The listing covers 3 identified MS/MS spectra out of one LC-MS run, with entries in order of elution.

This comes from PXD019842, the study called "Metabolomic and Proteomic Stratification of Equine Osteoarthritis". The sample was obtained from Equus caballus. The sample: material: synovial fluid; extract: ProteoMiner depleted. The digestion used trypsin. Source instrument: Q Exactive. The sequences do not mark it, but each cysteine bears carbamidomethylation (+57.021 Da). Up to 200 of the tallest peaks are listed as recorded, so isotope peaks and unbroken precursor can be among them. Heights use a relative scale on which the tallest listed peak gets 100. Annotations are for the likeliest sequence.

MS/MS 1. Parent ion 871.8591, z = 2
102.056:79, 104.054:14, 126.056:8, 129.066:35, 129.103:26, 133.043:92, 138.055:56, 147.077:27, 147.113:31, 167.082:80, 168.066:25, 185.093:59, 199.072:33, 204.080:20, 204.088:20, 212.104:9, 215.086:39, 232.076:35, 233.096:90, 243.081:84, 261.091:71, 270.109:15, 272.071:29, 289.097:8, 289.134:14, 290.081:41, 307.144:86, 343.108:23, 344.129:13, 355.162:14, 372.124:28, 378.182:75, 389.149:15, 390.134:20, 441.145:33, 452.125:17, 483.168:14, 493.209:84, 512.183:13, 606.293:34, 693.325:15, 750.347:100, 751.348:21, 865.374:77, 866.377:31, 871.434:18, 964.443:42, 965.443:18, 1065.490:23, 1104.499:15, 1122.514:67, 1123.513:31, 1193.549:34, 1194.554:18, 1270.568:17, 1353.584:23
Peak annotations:
750.35 y7
133.04 imm(C(cam))
233.10 a2
307.14 y2
493.21 y4
243.08 b2-18
102.06 a1
865.37 y8
378.18 y3
261.09 b2
1122.51 y11
964.44 y9
290.08 int EC
129.07 int AG
232.08 int CA
606.29 y5
1193.55 y12
866.38 y8 iso1
147.11 y1
1123.51 y11 iso1
272.07 int EC-18
372.12 b3-18
129.10 y1-18
1353.58 y13
1065.49 y10
751.35 y7 iso1
390.13 b3
204.08 int CA-28
1194.55 y12 iso1
965.44 y9 iso1
1104.50 y11-18
693.33 y6
104.05 imm(M)
289.13 y2-18
289.10 int CAG
Proposed peptides:
1. EMECAGTVDGSIDACK	99%

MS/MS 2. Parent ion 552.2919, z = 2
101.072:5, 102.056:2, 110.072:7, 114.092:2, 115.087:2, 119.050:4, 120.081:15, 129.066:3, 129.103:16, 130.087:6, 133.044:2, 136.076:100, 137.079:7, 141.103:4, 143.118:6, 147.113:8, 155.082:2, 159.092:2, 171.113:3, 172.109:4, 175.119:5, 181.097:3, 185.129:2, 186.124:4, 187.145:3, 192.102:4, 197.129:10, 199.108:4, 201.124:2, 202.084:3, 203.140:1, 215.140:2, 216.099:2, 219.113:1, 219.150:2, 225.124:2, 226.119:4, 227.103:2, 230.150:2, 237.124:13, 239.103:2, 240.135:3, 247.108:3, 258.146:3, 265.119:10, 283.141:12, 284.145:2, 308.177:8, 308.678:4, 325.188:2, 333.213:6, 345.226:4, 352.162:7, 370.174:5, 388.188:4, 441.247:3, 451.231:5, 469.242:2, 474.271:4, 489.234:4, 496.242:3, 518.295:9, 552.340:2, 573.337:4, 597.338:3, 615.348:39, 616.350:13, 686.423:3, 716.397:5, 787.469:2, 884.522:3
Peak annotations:
136.08 imm(Y)
615.35 y6
129.10 y1-18
237.12 int YT-28
616.35 y6 iso1
283.14 int PGQ
197.13 a2
265.12 int YT
518.30 y5
308.18 y6^2
147.11 y1
137.08 imm(Y) iso1
333.21 y3
130.09 y1-17
370.17 b3-18
716.40 y7
101.07 imm(Q)
489.23 b4
388.19 b3
199.11 int TP
308.68 y6^2 iso1
171.11 int TP-28
247.11 int YT-18
181.10 int TP-18
597.34 y6-18
469.24 int PGQSV
155.08 int PG
225.12 b2
284.15 int PGQ iso1
216.10 int QS
Proposed peptides:
1. [-17.0265]-QIYTPGQSVK	99%

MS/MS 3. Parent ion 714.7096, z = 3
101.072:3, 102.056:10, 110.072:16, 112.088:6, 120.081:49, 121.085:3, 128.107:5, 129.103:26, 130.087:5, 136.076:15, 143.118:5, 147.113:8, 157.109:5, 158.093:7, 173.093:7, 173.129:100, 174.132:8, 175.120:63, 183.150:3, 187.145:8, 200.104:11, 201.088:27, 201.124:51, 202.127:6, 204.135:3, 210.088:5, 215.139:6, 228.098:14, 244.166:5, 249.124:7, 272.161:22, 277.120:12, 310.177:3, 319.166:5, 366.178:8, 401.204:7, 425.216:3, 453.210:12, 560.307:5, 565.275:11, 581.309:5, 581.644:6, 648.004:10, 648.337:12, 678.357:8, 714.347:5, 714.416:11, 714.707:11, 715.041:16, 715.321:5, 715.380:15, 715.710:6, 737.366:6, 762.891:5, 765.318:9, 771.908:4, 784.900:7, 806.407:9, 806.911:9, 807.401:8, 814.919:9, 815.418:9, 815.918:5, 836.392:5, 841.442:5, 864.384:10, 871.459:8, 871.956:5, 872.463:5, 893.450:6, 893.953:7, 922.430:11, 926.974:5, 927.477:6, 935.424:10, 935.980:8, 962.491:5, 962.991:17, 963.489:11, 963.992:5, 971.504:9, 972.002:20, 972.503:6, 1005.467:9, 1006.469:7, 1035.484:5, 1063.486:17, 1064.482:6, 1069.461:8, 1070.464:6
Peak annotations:
173.13 a2
175.12 y1
201.12 b2
120.08 imm(F)
201.09 int AE
272.16 b3
972.00 y16^2 iso1
962.99 y16-17^2
110.07 imm(H)
715.04 precursor^3 iso1
715.38 precursor^3 iso2
277.12 int EF
648.34 y16^3 iso1
963.49 y16-17^2 iso1
714.71 precursor^3
648.00 y16^3
102.06 imm(E)
971.50 y16^2
806.91 y13-17^2 iso1
814.92 y13^2
815.42 y13^2 iso1
806.41 y13-17^2
174.13 a2 iso1
366.18 int HLD
935.98 y15^2
871.46 y14^2
158.09 y1-17
173.09 int AE-28
249.12 int EF-28
401.20 b4
927.48 y15-17^2
715.71 precursor^3 iso3
112.09 imm(R-17)
972.50 y16^2 iso2
202.13 b2 iso1
815.92 y13^2 iso2
871.96 y14^2 iso1
963.99 y16-17^2 iso2
581.31 b11-18^2
962.49 y16-18^2
244.17 a3
560.31 y8^2
872.46 y14^2 iso2
762.89 y12-17^2
926.97 y15-18^2
157.11 y1-18
101.07 imm(Q)
121.09 imm(F) iso1
Proposed peptides:
1. SLAELSGHLDRQVEEFRR	90%